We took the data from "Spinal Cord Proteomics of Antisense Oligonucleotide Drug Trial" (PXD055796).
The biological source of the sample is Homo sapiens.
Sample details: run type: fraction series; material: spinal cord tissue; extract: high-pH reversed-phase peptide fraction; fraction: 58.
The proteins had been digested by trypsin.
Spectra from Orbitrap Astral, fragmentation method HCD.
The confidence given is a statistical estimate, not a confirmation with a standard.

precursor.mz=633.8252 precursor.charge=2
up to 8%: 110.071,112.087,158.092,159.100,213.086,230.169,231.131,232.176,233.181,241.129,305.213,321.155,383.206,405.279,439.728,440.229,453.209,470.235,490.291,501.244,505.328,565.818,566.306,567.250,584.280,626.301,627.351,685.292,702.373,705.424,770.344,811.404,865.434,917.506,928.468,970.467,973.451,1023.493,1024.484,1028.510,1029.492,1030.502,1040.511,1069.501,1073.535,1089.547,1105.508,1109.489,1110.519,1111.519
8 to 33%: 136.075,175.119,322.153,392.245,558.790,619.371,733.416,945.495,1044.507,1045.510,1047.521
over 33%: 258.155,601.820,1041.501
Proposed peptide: [+304.2071]-SINNPDM[+15.9949]R - near certain
Modifications: a TMTpro tag on the N-terminus and oxidation on M7
Chemical formula: C45[13C]7H88N14[15N]2O18S
Theoretical neutral mass: 1265.6359 Da
Mass error: -0.0 ppm
Explained intensity: 51%
Protein match: ATP-citrate synthase (ACLY, P53396)
Position in protein: 979-986
Organism: Homo sapiens
Observed mass: 1265.636 Da
Order taken from the database: P5-D6
Ion assignments:
ion	m/z
y1	175.119
y2	322.153
b1	392.245
b2	505.328
b3	619.371
b4	733.416
b6	945.495
y1-NH3	158.092
y2-CH4SO	258.155
y4-CH4SO	470.235
y5-CH4SO	584.280
y7-CH4SO	811.404
b6-NH3	928.468
a4	705.424
prec-CH4SO²⁺	601.820
R-NH3 immonium	112.087
whole tag	305.213